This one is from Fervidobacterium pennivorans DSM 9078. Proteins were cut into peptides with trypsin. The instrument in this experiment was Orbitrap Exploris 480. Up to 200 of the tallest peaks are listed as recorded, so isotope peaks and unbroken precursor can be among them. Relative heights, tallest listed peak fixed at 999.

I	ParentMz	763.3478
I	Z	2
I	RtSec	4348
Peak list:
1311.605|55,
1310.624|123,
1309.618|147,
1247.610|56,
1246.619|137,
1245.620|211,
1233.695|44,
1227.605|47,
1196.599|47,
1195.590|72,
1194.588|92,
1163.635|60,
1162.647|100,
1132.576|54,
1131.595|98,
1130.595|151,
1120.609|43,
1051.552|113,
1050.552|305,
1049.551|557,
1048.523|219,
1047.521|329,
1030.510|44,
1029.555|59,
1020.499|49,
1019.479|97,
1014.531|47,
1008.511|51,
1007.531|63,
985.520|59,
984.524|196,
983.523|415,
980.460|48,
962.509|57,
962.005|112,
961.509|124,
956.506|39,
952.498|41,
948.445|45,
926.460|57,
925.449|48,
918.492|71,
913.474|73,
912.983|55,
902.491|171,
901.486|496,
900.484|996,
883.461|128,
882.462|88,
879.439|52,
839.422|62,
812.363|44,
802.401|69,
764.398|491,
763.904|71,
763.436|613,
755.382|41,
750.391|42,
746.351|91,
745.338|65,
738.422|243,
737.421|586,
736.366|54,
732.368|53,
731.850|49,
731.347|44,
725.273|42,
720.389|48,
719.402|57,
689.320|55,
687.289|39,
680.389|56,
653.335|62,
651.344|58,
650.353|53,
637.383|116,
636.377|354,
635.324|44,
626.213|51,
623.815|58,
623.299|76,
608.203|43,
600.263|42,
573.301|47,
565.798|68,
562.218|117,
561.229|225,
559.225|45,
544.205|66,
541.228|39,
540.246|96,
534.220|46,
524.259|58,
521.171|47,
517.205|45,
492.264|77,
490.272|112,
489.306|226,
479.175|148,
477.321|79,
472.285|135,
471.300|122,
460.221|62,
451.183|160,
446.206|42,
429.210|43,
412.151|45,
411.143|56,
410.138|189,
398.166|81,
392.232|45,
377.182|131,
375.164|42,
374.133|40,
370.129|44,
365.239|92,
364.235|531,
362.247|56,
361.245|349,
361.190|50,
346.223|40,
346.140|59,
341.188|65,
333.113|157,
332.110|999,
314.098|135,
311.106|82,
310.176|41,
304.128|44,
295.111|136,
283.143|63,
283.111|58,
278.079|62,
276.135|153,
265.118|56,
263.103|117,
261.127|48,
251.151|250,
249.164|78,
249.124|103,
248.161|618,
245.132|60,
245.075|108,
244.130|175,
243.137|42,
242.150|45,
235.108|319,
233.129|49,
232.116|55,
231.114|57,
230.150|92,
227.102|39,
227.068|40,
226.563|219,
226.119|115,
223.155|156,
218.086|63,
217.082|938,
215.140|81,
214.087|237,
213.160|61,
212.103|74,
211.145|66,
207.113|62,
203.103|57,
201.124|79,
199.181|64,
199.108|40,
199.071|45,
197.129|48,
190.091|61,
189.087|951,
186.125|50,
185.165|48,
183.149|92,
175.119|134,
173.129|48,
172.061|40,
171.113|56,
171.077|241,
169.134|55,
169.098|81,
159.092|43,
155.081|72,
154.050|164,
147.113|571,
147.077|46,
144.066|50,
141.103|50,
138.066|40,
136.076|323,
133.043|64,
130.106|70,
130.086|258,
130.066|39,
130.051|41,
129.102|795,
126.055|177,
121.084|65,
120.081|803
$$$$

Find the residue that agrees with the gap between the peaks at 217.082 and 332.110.
A difference of 115.028 is observed; it matches aspartate (D), residue mass 115.027.

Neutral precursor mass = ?
Subtract 1.00728 from the m/z and multiply the result by 2: 1524.681 Da.

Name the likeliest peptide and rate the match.
SEDFM[Oxidation]YTFQLTK
Probability: 99%
Competing matches: nothing close

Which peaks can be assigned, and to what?
120.081 imm. F, 121.084 imm. F isotope, 129.102 y1-H2O, 130.086 y1-NH3, 136.076 imm. Y, 147.113 y1, 189.087 a2, 190.091 a2 isotope, 197.129 internal-LT-H2O, 199.071 b2-H2O, 215.140 internal-LT, 217.082 b2, 218.086 b2 isotope, 230.150 y2-H2O, 231.114 internal-TF-H2O, 235.108 internal-DF-CO, 242.150 internal-QL, 248.161 y2, 249.124 internal-TF, 249.164 y2 isotope, 263.103 internal-DF, 265.118 internal-YT, 276.135 internal-FQ, 283.111 internal-M[Oxidation]Y-CO, 295.111 internal-FM[Oxidation], 311.106 internal-M[Oxidation]Y, 314.098 b3-H2O, 332.110 b3, 333.113 b3 isotope, 361.245 y3, 362.247 y3 isotope, 377.182 internal-TFQ, 410.138 internal-DFM[Oxidation], 411.143 internal-DFM[Oxidation] isotope, 451.183 a4, 479.175 b4, 489.306 y4, 492.264 y8-CH4SO^2+, 524.259 y8^2+, 540.246 internal-YTFQ, 559.225 internal-FM[Oxidation]YT, 562.218 b5-CH4SO, 608.203 b5-H2O, 626.213 b5, 636.377 y5, 637.383 y5 isotope, 720.389 y6-NH3, 731.347 p-CH4SO^2+, 731.850 p-CH4SO^2+ isotope, 737.421 y6, 738.422 y6 isotope, 883.461 y7-NH3, 900.484 y7, 901.486 y7 isotope, 902.491 y7 2nd isotope, 983.523 y8-CH4SO, 984.524 y8-CH4SO isotope, 985.520 y8-CH4SO 2nd isotope, 1047.521 y8, 1048.523 y8 isotope, 1130.595 y9-CH4SO, 1131.595 y9-CH4SO isotope, 1194.588 y9, 1195.590 y9 isotope, 1196.599 y9 2nd isotope, 1245.620 y10-CH4SO, 1246.619 y10-CH4SO isotope, 1309.618 y10, 1310.624 y10 isotope

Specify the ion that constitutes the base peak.
The m/z 332.110 peak is b3, meaning the first 3 residues (SED), charge 1+.

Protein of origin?
ABC-type dipeptide transport system, periplasmic component (Ferpe_0409, H9UAK6), residues 105 to 116.

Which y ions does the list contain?
y1, y2, y3, y4, y5, y6, y7, y8, y9 and y10.